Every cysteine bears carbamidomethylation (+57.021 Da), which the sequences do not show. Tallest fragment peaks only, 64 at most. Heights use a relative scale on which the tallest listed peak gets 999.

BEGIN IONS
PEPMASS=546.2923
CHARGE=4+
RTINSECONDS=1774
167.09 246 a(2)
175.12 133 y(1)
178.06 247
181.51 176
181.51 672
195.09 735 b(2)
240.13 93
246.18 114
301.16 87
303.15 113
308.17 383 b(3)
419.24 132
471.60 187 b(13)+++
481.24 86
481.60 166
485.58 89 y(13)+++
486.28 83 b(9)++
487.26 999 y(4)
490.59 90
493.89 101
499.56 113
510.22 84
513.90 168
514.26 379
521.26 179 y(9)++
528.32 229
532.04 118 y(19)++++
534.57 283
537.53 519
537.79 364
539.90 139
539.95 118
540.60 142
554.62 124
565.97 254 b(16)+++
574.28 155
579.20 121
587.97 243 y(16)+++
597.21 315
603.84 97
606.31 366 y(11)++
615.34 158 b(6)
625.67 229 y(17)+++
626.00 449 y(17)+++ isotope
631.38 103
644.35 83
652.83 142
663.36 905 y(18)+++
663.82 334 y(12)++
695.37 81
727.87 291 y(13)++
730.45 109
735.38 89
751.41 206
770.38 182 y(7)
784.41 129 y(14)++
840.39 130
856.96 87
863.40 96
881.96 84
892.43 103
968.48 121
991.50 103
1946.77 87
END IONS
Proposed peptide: GHLIGHIKDLGRDPADPNTR
Match probability: 99%
Formula: C93H152N32O29 | Mass error: -0.1 ppm | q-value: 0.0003

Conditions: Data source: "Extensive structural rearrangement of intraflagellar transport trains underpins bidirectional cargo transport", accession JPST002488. Species: Chlamydomonas reinhardtii. Recorded for this sample: strain: CC-4422 (dhc1b-3, mt+); genotype: dhc1b-3 temperature-sensitive dynein-2 heavy chain mutant; material: cilia; treatment: 34 °C for 10 hours, in situ DSSO cross-linking; medium: Tris-acetate-phosphate (TAP); extract: DSSO cross-linked peptides, size exclusion chromatography fraction; fraction: SEC B12. The protease used was trypsin. Instrument | Orbitrap Eclipse.